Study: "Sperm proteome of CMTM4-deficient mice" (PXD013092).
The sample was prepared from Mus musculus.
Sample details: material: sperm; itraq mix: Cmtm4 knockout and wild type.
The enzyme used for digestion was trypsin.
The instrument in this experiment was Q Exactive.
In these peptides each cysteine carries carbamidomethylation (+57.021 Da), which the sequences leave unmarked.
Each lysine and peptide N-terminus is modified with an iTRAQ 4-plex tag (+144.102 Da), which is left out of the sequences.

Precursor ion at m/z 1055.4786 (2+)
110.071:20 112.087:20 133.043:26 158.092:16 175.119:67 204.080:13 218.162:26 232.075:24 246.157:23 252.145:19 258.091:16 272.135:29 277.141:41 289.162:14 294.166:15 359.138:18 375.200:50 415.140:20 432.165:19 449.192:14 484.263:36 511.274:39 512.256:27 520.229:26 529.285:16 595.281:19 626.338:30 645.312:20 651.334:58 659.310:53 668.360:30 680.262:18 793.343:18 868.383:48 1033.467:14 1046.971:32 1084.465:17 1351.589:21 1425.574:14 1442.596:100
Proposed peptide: TEHRPCTYQLCACNR
ID confidence: 99%
Alternative assignments: -
Modified residues: only the fixed ones; Precursor error: +0.1 ppm; Intensity explained: 81%; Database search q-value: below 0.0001; Source protein: Protein MENT (Ment, Q569E4); Protein positions: 252-266; Stretches of unproven order: P5-T7
Peak labels: 1442.60 (y11) | 175.12 (y1) | 651.33 (b4-NH3) | 659.31 (b9^2+) | 375.20 (b2) | 868.38 (y13^2+) | 484.26 (a3) | 1046.97 (precursor-NH3^2+) | 668.36 (b4) | 272.14 (y2-NH3) | 512.26 (b3) | 218.16 (a1) | 133.04 (imm. C(cam)) | 520.23 (y4) | 232.08 (int(CA)) | 246.16 (b1) | 110.07 (imm. H) | 112.09 (imm. R-NH3) | 595.28 (b8^2+) | 432.17 (y3-NH3) | 359.14 (int(PCT)) | 793.34 (y6) | 680.26 (y5) | 1084.47 (y8) | 258.09 (int(PC)) | 158.09 (y1-NH3) | 294.17 (int(HR)) | 449.19 (y3) | 289.16 (y2) | 1425.57 (y11-NH3) | 204.08 (int(CA-CO))